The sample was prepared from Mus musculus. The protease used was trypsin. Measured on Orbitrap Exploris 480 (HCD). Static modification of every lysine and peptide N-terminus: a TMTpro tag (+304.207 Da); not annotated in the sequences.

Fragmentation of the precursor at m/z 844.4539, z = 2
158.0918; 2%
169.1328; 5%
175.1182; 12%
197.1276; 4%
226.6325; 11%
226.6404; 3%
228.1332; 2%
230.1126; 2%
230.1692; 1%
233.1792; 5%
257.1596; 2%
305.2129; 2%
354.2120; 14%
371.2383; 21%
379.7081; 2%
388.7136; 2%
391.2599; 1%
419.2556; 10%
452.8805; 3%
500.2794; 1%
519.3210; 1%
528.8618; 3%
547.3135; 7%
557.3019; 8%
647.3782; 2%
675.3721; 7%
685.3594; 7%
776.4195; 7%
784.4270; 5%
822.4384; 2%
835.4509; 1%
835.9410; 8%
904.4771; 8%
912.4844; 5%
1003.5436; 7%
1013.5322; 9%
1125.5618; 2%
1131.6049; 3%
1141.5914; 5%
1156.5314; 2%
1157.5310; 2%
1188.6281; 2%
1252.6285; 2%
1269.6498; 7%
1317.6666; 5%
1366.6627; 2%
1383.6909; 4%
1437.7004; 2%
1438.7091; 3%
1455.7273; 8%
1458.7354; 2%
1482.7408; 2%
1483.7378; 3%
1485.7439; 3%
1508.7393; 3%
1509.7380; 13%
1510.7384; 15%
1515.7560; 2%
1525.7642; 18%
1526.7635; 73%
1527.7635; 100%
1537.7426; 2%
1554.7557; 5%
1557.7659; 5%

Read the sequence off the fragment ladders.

A precursor at m/z 844.4539 with charge 2+ means a neutral mass of 1686.893 Da.

Start at 19.018 (water plus a proton) and follow the y series from the C-terminus:
y1 175.1182: +156.1004 = R
y3 371.2383: +196.1201 = a gap consistent with P + V
y4 500.2794: +129.0411 = E
y5 557.3019: +57.0225 = G
y6 685.3594: +128.0575 = Q
y7 784.4270: +99.0676 = V
y8 912.4844: +128.0574 = Q
y9 1013.5322: +101.0478 = T
y10 1141.5914: +128.0592 = Q
y11 1269.6498: +128.0584 = Q
From the last y ion to the intact peptide (MH+): 418.25 = N with the terminal +304.21

b series (read from the N-terminus; start 1.007, a proton):
b1 419.2556: +418.2483 = N with the terminal +304.21
b2 547.3135: +128.0579 = Q
b3 675.3721: +128.0586 = Q
b4 776.4195: +101.0474 = T
b5 904.4771: +128.0576 = Q
b6 1003.5436: +99.0665 = V
b7 1131.6049: +128.0613 = Q
b8 1188.6281: +57.0232 = G
b9 1317.6666: +129.0385 = E
Last b ion to MH+ minus water: 352.22 = a gap, left open

Together the steps give NQQTQVQGE[196.1201 Da]R, with each open stretch written as its mass.

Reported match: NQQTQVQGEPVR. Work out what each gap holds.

The gap of 196.1201 is PV, calculated 196.121.
Total: 1686.897 Da calculated, 1686.893 Da from the precursor.

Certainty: 99%
Peak annotations:
  158.09 y1-17
  175.12 y1
  257.16 y2-17
  305.21 tag ion
  354.21 y3-17
  371.24 y3
  391.26 a1
  419.26 b1
  500.28 y4
  519.32 a2
  547.31 b2
  557.30 y5
  647.38 a3
  675.37 b3
  685.36 y6
  776.42 b4
  784.43 y7
  835.45 precursor-18^2+
  835.94 precursor-17^2+
  904.48 b5
  912.48 y8
  1003.54 b6
  1013.53 y9
  1131.60 b7
  1141.59 y10
  1188.63 b8
  1252.63 y11-17
  1269.65 y11
  1317.67 b9